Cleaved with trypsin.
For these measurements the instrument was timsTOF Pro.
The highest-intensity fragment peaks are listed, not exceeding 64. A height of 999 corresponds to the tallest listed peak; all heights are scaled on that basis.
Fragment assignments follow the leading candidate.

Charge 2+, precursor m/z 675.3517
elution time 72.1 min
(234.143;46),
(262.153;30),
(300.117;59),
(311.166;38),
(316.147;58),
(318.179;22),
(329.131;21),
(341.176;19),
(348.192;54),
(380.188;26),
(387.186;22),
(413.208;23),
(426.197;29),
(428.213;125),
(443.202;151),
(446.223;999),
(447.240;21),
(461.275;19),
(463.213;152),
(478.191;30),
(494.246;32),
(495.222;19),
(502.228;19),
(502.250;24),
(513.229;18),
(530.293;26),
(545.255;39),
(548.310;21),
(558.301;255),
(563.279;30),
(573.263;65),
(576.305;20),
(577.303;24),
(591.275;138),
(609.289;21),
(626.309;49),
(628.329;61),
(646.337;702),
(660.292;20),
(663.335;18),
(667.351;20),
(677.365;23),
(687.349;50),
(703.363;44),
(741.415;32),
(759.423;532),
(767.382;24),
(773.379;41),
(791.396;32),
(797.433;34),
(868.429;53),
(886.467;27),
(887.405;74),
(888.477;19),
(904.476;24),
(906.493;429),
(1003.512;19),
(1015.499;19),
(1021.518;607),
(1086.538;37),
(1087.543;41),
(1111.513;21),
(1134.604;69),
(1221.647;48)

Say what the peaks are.
y2 234.143
y4 446.223
y6 646.337
y7 759.423
y8 906.493
y9 1021.518
y10 1134.604
b6 591.275
b8 791.396
b9 904.476
y4-H2O 428.213
y6-H2O 628.329
y7-H2O 741.415
y8-H2O 888.477
y9-H2O 1003.512
b5-H2O 426.197
b6-H2O 573.263
b8-H2O 773.379
b9-H2O 886.467
a6 563.279
int. PDS 300.117
int. SLD 316.147
int. FIS 348.192
int. ASLD 387.186
int. FISL 461.275

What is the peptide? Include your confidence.
GASLDFISLPDSK
Confidence: 0.99

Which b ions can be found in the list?
b6, b8 and b9.

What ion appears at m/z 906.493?
The signal at m/z 906.493 corresponds to y8, namely the last 8 residues (FISLPDSK), charge 1+.

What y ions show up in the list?
y2, y4, y6, y7, y8, y9 and y10.

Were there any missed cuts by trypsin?
Missed sites: 0.